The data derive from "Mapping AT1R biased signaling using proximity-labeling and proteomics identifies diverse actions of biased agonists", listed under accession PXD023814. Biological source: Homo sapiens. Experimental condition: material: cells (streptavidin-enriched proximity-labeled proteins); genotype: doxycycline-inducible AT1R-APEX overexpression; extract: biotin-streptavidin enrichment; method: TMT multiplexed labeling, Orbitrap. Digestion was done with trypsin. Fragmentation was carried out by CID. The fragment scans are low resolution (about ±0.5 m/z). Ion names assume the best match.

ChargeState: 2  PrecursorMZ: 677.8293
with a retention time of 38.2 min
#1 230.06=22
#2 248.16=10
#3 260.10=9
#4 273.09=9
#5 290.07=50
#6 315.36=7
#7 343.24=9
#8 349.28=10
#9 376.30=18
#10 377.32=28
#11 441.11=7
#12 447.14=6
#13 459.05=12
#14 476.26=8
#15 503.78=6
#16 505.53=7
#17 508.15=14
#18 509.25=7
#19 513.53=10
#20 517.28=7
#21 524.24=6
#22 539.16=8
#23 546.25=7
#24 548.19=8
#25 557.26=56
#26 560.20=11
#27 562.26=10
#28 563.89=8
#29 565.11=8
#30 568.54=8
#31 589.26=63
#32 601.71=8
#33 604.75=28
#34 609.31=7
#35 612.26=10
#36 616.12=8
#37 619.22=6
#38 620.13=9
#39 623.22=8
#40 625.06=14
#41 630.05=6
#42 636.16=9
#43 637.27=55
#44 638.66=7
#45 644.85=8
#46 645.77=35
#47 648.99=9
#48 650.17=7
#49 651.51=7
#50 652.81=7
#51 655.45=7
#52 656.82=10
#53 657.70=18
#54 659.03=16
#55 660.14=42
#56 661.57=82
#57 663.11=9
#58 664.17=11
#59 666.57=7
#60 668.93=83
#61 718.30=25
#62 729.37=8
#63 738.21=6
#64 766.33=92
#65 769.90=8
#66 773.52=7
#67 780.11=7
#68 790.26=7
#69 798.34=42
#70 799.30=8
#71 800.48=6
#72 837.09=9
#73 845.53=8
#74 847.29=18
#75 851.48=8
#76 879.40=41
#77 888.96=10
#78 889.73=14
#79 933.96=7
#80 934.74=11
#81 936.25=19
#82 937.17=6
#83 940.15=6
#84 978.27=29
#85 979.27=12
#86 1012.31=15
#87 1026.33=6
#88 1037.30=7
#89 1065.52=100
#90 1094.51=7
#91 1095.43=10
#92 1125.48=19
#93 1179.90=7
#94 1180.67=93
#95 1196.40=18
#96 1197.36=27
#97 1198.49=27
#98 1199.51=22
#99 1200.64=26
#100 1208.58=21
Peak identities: y(2) +DR = 290.07; y(4) +GE = 476.26; y(5) +L = 589.26; y(6) +E = 718.30; y(7) +E = 847.29; y(8) +M = 978.27; b(1) +[TMT6plex]-F = 377.32; b(2) +M = 508.15; b(3) +E = 637.27; b(4) +E = 766.33; b(5) +L = 879.40; b(7) +GE = 1065.52; y(2)-NH3 = 273.09; b(3)-H2O = 619.22; a(1) = 349.28; a(3) = 609.31; p-H2O++ = 668.93; y(8) isotope = 979.27
Matches: {"[TMT6plex]-FMEELGEDR": "99%"}
PTMs: a TMT 6/10/11-plex tag on the N-terminus
Molecular formula: C55[13C]4H92N13[15N]O20S
Monoisotopic mass: 1353.6438 Da
Precursor mass error: +0.2 ppm
Matched intensity: 36%
Cleavages seen: 6 of 8
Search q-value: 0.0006
Organism: Homo sapiens